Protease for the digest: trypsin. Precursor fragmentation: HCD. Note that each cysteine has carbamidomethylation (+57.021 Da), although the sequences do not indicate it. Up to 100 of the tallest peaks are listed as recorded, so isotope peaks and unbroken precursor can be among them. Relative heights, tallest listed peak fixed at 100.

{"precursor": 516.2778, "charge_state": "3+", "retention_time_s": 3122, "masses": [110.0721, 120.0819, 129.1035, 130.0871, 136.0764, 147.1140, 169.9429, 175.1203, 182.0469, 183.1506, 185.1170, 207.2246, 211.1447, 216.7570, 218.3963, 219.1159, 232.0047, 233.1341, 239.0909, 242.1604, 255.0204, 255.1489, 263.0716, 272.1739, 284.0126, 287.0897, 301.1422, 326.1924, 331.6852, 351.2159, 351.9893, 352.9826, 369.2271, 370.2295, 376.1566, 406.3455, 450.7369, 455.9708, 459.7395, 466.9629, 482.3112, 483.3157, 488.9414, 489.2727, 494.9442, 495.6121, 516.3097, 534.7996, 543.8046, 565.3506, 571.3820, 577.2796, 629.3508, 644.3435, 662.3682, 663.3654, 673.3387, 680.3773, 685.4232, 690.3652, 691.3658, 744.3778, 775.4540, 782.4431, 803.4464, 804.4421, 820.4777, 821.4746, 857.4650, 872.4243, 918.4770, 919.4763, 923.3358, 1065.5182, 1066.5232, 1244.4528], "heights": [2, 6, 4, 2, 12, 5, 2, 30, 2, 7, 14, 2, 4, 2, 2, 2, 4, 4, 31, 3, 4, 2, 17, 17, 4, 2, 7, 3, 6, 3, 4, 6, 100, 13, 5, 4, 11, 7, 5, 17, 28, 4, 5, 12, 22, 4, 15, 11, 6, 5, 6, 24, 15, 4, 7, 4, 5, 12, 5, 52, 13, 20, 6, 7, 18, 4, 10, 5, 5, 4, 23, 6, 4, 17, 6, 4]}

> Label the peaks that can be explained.
175.1203  y1 +R
272.1739  y2 +P
369.2271  y3 +P
185.1170  y3^2+
482.3112  y4 +I
629.3508  y5 +M(ox)
744.3778  y6 +D
857.4650  y7 +L
577.2796  b4
690.3652  b5 +L
803.4464  b6 +L
918.4770  b7 +D
459.7395  b7^2+
1065.5182  b8 +M(ox)
255.1489  y2-NH3
351.2159  y3-H2O
565.3506  y5-CH4SO
680.3773  y6-CH4SO
673.3387  b5-NH3
450.7369  b7-H2O^2+
662.3682  a5
775.4540  a6
494.9442  precursor-CH4SO^3+
183.1506  int. IP-CO
211.1447  int. IP
263.0716  int. DM(ox)
376.1566  int. LDM(ox)
136.0764  imm Y
370.2295  y3 isotope
483.3157  y4 isotope
663.3654  a5 isotope
691.3658  b5 isotope
919.4763  b7 isotope
1066.5232  b8 isotope

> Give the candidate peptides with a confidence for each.
QREYLLDM(ox)IPPR
Certainty: 99%

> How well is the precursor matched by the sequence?
The calculated m/z equals 516.2731; accordingly, the error equals +9.2 ppm.

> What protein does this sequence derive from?
Transcriptional repressor p66-alpha (GATAD2A, Q86YP4), residues 613 to 624 (not unique: other genes encoding it, 1).